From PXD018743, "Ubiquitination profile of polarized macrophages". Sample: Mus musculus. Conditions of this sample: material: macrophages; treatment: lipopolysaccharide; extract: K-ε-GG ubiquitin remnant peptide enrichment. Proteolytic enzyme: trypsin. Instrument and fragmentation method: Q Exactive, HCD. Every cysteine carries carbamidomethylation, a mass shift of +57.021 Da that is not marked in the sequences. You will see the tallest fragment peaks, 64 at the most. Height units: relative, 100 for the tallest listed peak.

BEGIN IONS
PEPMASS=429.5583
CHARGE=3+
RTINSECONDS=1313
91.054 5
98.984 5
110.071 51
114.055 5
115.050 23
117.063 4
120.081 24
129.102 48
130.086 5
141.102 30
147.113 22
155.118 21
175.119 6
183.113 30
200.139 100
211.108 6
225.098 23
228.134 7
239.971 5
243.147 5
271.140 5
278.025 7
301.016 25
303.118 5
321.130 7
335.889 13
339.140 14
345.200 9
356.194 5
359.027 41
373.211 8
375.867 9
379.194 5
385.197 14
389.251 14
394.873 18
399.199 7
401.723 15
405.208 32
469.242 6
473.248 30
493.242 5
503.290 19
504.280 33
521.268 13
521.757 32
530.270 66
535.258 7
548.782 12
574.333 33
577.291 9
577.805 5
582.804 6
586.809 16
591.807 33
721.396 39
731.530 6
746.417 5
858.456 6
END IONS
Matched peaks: 147.11: y_1 +K | 389.25: y_2 +K(gg) | 503.29: y_3 +N | 574.33: y_4 +A | 721.40: y_5 +F | 858.46: y_6 +H | 473.25: y_7^2 +S | 530.27: y_8^2 +N | 586.81: y_9^2 +I | 228.13: b_2 +NI | 129.10: y_1-H2O | 130.09: y_1-NH3 | 521.27: y_8-H2O^2 | 521.76: y_8-NH3^2 | 577.81: y_9-H2O^2 | 211.11: b_2-NH3 | 200.14: a_2 | 225.10: internal SH | 321.13: internal NSH-H2O | 339.14: internal NSH | 110.07: imm H | 120.08: imm F
Interpretation: NINSHFANK(gg)K
Match confidence: 0.99
Explained intensity: 55%
Cleavages seen: 9 of 9
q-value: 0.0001
Protein: Centromere/kinetochore protein zw10 homolog (Zw10, O54692)
Species: Mus musculus
Order not fixed by the main ion series: none